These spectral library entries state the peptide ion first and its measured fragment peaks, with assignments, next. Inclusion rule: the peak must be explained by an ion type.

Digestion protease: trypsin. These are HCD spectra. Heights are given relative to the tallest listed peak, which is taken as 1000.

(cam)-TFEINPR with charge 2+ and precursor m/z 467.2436
70.066[309] "immonium P"
74.061[111] "immonium T"
84.045[103] "immonium E-H2O"
86.097[1000] "immonium L/I"
87.056[79] "immonium N"
102.055[56] "immonium E"
120.081[282] "immonium F"
131.082[214] "a1"
158.092[75] "y1-NH3"
175.119[140] "y1"
255.145[92] "y2-NH3"
272.172[108] "y2"
278.150[140] "a2"
386.214[98] "y3"
499.298[111] "y4"
628.340[231] "y5"
775.410[86] "y6"
Estimated confidence: 85%